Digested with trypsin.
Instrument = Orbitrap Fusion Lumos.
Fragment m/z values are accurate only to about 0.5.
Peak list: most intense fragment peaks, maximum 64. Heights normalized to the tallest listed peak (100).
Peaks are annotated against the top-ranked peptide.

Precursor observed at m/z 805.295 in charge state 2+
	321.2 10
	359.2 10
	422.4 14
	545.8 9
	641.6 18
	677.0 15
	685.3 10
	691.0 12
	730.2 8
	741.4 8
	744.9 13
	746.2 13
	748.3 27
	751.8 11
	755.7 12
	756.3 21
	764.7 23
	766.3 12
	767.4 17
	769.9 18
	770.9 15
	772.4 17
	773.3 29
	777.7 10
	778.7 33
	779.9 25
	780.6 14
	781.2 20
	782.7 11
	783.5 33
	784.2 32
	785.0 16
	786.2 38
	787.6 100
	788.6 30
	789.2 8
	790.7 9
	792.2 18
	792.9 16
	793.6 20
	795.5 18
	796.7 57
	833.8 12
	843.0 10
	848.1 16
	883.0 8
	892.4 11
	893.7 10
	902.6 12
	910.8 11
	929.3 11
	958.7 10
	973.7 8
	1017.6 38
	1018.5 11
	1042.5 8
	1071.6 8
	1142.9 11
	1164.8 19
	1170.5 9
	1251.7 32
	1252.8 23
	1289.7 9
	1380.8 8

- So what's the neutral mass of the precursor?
  The expression (m/z − 1.00728) × 2 evaluates to 1608.575 Da.

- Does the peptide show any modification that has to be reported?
  Yes, list oxidation on M5.

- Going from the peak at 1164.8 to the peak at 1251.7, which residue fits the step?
  Delta = 86.9; match: serine (S) (residue mass 87.0).

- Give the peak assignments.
  321.2: y3, 422.4: y4, 787.6: y7, 902.6: y8, 1017.6: y9, 1164.8: y10, 1251.7: y11, 1380.8: y12, 691.0: y12++, 359.2: b3, 1289.7: b11, 892.4: b8-H2O, 1170.5: b10-H2O, 796.7: p-H2O++, 788.6: y7 M+1, 1018.5: y9 M+1, 1252.8: y11 M+1

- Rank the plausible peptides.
  DNESM(+15.99)DDSDYTSSK - firm, 99%

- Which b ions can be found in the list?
  b3 and b11.

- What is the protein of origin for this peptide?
  Uncharacterized protein (SELMODRAFT_444666, D8SBY8), residues 181 to 194.

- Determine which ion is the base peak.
  For m/z 787.6, the assignment is y7: the last 7 residues (SDYTSSK), charge 1+.